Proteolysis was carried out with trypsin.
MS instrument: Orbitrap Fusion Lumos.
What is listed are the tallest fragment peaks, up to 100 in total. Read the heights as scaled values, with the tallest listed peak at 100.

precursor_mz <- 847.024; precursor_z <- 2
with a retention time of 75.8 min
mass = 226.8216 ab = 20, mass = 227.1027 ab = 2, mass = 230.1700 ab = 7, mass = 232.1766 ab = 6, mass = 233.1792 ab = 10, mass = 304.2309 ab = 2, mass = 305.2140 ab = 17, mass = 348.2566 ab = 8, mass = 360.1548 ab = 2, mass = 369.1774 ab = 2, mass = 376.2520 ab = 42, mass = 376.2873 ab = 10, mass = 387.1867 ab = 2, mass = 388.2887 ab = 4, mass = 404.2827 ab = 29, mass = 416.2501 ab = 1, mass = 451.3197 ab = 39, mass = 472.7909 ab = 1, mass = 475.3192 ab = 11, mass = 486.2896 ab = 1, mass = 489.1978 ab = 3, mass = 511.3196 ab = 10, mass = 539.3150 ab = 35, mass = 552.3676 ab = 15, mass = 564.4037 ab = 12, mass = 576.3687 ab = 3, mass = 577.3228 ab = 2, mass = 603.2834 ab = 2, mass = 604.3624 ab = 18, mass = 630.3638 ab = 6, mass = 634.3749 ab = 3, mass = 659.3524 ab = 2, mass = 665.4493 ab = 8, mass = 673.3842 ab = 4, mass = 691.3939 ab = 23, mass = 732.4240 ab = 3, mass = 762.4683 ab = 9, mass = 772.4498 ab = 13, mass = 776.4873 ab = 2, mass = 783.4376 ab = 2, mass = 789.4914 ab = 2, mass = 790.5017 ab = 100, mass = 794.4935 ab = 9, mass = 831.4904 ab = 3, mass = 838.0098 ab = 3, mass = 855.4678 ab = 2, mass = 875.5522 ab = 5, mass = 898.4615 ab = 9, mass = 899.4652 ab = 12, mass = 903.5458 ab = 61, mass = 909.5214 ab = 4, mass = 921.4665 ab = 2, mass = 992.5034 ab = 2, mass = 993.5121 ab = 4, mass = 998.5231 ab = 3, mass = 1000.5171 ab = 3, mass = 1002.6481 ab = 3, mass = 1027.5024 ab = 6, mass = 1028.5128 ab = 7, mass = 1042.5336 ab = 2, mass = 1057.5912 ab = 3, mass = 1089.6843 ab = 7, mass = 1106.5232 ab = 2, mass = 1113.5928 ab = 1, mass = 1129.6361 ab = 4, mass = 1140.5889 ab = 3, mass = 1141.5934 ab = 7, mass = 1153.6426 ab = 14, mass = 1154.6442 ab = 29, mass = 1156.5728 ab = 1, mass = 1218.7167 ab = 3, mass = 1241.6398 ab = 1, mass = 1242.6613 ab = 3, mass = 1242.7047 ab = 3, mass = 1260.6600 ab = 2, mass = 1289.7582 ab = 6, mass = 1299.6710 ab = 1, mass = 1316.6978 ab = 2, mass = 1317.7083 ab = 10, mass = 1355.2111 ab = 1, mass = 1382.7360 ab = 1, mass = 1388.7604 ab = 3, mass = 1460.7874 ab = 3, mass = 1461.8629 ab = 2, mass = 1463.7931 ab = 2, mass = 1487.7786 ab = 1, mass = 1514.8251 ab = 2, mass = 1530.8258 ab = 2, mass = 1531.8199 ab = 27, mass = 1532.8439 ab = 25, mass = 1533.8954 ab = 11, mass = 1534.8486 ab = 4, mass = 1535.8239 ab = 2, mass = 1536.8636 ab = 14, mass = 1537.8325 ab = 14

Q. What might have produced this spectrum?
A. [+304.2071]-VAESVIPEIK[+304.2071], probability 0.99

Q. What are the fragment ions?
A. 227.1027 int(PE); 305.2140 cleaved tag; 376.2873 a1; 387.1867 int(AESV); 404.2827 b1; 451.3197 y1; 475.3192 b2; 564.4037 y2; 576.3687 a3; 604.3624 b3; 673.3842 b4-H2O; 691.3939 b4; 772.4498 b5-H2O; 790.5017 y4; 838.0098 precursor-H2O²⁺; 875.5522 a6; 903.5458 b6; 1002.6481 y6; 1089.6843 y7; 1129.6361 b8; 1218.7167 y8; 1289.7582 y9
Apparently also in the isolation window: [+304.2071]-AYPFDELTK[+304.2071], 2+, precursor 846.48. Ions: 539.3150 b2; 552.3676 y2; 665.4493 y3; 783.4376 b4; 794.4935 y4; 898.4615 b5; 909.5214 y5; 1027.5024 b6; 1140.5889 b7; 1153.6426 y7; 1241.6398 b8; 1316.6978 y8